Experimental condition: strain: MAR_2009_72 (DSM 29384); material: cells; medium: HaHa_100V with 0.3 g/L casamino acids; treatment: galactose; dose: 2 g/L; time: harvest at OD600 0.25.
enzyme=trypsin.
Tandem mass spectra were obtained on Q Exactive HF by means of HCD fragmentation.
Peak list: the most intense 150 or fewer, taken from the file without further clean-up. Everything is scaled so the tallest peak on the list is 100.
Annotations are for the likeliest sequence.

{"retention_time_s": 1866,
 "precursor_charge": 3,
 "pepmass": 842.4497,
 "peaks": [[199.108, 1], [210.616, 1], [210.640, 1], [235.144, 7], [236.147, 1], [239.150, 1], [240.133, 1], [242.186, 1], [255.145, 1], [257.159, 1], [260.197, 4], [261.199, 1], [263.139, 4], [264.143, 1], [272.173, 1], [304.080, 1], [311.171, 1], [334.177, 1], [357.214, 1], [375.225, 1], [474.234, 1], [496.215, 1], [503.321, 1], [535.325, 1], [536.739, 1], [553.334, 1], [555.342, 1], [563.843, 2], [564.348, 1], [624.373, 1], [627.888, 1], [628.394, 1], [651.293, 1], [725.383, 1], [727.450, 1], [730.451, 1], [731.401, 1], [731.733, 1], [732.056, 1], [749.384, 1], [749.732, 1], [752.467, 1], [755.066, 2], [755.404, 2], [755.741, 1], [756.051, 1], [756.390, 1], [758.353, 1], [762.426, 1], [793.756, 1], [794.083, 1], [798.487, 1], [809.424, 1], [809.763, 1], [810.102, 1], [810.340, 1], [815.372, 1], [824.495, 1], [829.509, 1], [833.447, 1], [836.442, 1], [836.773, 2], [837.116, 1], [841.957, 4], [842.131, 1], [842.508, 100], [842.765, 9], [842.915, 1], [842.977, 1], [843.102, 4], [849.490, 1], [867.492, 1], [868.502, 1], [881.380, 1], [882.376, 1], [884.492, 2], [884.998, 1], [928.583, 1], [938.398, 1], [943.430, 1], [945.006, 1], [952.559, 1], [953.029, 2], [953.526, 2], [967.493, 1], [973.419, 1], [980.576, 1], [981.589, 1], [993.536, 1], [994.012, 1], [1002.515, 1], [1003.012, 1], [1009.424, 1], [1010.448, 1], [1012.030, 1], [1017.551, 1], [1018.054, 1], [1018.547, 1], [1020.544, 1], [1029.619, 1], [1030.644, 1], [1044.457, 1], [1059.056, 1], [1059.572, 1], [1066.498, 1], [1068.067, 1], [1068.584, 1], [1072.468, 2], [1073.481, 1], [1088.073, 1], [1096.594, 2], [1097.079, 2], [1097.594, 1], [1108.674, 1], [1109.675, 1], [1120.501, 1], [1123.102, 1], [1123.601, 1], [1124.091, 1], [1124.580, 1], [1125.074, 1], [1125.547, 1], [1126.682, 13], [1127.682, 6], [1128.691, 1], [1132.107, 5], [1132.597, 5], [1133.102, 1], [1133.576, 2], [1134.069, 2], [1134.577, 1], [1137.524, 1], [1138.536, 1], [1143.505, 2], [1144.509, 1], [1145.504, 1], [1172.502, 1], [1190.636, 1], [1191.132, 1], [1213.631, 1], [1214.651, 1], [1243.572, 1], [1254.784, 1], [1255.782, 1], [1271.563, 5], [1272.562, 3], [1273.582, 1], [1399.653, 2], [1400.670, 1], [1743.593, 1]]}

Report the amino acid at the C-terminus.
It is lysine (K).

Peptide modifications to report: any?
No reportable modification.

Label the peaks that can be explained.
int. PT = 199.108; a2 = 235.144; a2 13C = 236.147; y2-H2O = 242.186; int. QK = 257.159; y2 = 260.197; y2 13C = 261.199; b2 = 263.139; b2 13C = 264.143; b3 = 334.177; y3-H2O = 357.214; y3 = 375.225; b5-H2O = 474.234; y4 = 503.321; b10^2 = 536.739; y10-NH3^2 = 555.342; y10^2 = 563.843; y10^2 13C = 564.348; int. PTVVNL = 624.373; y11^2 = 627.888; y11^2 13C = 628.394; y13^2 = 727.450; y6 = 730.451; b7 = 758.353; y22^3 = 809.424; y22^3 13C = 809.763; y22^3 13C2 = 810.102; b8 = 815.372; y7 = 829.509; precursor-H2O^3 = 836.442; precursor-H2O^3 13C = 836.773; y16^2 = 884.492; y16^2 13C = 884.998; y8 = 928.583; b9 = 943.430; y17^2 = 953.029; y17^2 13C = 953.526; b19^2 = 1012.030; y18^2 = 1017.551; y18^2 13C = 1018.054; y18^2 13C2 = 1018.547; y9 = 1029.619; y19-H2O^2 = 1059.056; y19-NH3^2 = 1059.572; y19^2 = 1068.067; b10 = 1072.468; b10 13C = 1073.481; y20-NH3^2 = 1088.073; y20^2 = 1096.594; y10-H2O = 1108.674; y10-H2O 13C = 1109.675; y21-H2O^2 = 1123.102; y21-H2O^2 13C = 1123.601; b21-NH3^2 = 1125.074; y10 = 1126.682; y10 13C = 1127.682; y10 13C2 = 1128.691; y21^2 = 1132.107; b21^2 = 1133.576; b21^2 13C = 1134.069; b21^2 13C2 = 1134.577; b11 = 1143.505; b11 13C = 1144.509; b11 13C2 = 1145.504; y22^2 = 1213.631; a12 = 1243.572; y11 = 1254.784; y11 13C = 1255.782; b12 = 1271.563; b12 13C = 1272.562; b13 = 1399.653

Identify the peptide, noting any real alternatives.
#1 VYAGTEHGQEAQKPTVVNLKDIK (prob. 0.99)